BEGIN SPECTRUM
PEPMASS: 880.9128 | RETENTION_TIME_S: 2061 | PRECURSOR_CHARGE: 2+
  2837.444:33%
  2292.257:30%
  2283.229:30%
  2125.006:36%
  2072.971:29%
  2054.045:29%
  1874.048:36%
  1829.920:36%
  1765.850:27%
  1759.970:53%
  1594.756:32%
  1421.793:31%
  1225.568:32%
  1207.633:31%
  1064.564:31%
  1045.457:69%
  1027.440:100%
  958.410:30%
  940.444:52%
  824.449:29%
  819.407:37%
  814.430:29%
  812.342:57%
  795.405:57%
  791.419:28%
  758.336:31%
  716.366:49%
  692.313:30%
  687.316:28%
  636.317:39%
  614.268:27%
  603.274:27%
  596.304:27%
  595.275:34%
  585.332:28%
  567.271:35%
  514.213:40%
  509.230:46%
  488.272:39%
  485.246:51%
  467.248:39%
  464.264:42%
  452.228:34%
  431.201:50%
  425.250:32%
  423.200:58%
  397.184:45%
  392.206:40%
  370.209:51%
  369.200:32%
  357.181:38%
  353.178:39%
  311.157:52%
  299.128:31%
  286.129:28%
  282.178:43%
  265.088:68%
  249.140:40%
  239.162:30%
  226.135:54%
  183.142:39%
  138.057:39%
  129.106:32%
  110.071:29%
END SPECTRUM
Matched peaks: 265.088 is y2; 716.366 is y7; 299.128 is b4; 485.246 is b6; 614.268 is b7; 958.410 is b11; 1045.457 is b12; 812.342 is b9-H2O; 1027.440 is b12-H2O
Plausible peptides: {"SPGGVSESEAGSPLAGLDM": "probable, 90%"}
Modifications: none
Formula: C72H117N19O30S
Precursor mass error: +10.0 ppm
Explained intensity: 19%
Bonds covered: 6 of 18
Species: Homo sapiens
Neutral mass: 1759.811 Da

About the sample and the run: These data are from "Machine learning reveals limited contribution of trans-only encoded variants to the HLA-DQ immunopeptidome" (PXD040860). Sampled organism(s): Homo sapiens. Recorded for this sample: run type: fraction series; strain: IHW09043; material: HLA-homozygous B lymphoblastoid cells; medium: RPMI with 15% fetal bovine serum and sodium pyruvate; extract: HLA-DQ-bound peptides (SPVL3 antibody affinity eluate); fraction: RP-HPLC fraction 24. A protease was not used on the sample before the peptides were measured. Analysis was carried out on TripleTOF 5600.